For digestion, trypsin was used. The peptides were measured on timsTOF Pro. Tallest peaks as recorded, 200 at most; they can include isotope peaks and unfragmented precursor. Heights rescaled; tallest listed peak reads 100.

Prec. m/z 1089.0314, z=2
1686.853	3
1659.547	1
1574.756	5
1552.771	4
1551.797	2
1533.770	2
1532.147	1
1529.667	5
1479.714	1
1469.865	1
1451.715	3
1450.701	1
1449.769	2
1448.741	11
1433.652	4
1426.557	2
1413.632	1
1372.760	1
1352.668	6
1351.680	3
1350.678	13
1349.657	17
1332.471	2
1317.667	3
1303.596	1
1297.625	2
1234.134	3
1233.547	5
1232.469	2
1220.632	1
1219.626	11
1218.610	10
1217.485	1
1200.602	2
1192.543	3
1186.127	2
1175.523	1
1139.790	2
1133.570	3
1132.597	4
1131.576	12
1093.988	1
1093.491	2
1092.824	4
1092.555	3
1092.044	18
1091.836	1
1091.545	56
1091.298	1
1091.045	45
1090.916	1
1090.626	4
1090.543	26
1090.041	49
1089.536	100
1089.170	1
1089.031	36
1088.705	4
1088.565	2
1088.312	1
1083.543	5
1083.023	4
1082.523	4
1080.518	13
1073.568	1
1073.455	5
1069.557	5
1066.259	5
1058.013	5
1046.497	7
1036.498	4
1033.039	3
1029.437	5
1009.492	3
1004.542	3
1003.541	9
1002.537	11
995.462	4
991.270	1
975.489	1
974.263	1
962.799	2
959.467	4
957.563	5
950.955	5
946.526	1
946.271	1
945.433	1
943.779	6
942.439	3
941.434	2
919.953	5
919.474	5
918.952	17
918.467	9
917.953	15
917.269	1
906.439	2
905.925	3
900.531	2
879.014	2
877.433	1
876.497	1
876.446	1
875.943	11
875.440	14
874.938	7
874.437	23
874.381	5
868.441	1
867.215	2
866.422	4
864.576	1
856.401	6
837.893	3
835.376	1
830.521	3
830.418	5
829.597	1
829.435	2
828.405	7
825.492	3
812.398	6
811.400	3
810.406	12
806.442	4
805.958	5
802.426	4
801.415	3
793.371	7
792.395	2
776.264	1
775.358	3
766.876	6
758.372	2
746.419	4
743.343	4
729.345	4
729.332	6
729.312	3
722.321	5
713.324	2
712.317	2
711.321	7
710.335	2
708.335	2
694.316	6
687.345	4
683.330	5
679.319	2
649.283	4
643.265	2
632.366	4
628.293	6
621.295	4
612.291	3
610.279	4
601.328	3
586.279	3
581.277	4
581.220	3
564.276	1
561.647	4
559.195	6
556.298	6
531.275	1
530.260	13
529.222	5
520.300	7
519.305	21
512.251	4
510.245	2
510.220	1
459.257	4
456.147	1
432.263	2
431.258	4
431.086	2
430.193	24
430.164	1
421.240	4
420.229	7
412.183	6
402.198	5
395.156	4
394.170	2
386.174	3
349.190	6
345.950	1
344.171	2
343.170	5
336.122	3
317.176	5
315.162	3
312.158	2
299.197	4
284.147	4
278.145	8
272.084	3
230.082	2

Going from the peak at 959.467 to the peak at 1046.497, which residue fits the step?
Gap of 87.030 observed, consistent with residue mass 87.032 for serine (S).

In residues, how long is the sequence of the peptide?
It contains 21 residues.

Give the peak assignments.
349.190 y3; 420.229 y4; 519.305 y5; 746.419 y7; 1002.537 y10; 1131.576 y11; 1218.610 y12; 1349.657 y13; 1448.741 y14; 874.437 y17++; 917.953 y18++; 430.193 b4; 628.293 b6; 729.345 b7; 828.405 b8; 959.467 b9; 1046.497 b10; 1175.523 b11; 1303.596 b13; 1200.602 y12-H2O; 766.876 y15-NH3++; 412.183 b4-H2O; 510.220 b5-NH3; 610.279 b6-H2O; 711.321 b7-H2O; 810.406 b8-H2O; 941.434 b9-H2O; 942.439 b9-NH3; 1029.437 b10-NH3; 1413.632 b14-H2O; 315.162 a3; 402.198 a4; 1080.518 p-NH3++; 1089.031 p++; 874.938 y17++ M+1; 875.440 y17++ M+2; 875.943 y17++ M+3; 1003.541 y10 M+1; 1004.542 y10 M+2

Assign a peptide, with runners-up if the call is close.
NDLSPTTVMSEGAQNIVAAMK, confident, 99%

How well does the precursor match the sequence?
That is an error of -1.0 ppm, since the calculated m/z is 1089.0325.